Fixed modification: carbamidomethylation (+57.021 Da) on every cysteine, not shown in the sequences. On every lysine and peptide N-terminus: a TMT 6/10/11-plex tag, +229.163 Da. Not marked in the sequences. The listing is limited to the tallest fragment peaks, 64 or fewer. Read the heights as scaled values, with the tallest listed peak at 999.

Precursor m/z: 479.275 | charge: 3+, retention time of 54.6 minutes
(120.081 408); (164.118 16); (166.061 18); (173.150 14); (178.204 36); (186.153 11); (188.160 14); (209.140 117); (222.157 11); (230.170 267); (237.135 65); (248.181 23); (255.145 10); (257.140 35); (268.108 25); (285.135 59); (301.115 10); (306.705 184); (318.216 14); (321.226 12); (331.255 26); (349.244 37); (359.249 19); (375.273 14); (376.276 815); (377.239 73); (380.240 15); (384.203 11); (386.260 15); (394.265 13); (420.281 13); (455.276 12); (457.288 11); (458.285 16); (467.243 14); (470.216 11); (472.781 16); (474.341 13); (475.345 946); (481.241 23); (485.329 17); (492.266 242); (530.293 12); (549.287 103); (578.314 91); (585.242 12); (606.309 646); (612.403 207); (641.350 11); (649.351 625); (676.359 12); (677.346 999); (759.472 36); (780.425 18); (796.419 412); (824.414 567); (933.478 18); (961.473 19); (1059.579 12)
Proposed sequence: FDGGAFHVK (secure, 99%)
Modifications: only the fixed ones
Explained intensity: 94%
Bond coverage: 8 of 8
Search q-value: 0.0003
Protein match: Hydroxyproline dehydrogenase (Prodh2, Q8VCZ9)
Precursor neutral mass: 1434.803 Da
Annotation: y1 = 376.276, y2 = 475.345, y3 = 612.403, y3 2+ = 306.705, y4 = 759.472, y4 2+ = 380.240, y7 2+ = 472.781, y8 = 1059.579, y8 2+ = 530.293, b1 = 377.239, b2 = 492.266, b3 = 549.287, b4 = 606.309, b5 = 677.346, b6 = 824.414, b7 = 961.473, b7 2+ = 481.241, y1-NH3 = 359.249, a1 = 349.244, a4 = 578.314, a5 = 649.351, a6 = 796.419, a7 = 933.478, int. HV-CO = 209.140, int. HV = 237.135, int. FH-CO = 257.140, int. FH = 285.135, int. DGGA = 301.115, int. FHV = 384.203, imm(F) = 120.081, intact tag = 230.170

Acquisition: organism=Mus musculus. Sample details: run type: fraction series; material: liver; genotype: Hlcs floxed; time: 24 h fasted; tmt mix: eGFP-injected control and iCre-injected Hlcs liver knockout; fraction: 9. Protease for the digest: trypsin. Instrument: Orbitrap Fusion Lumos (fragmentation by HCD).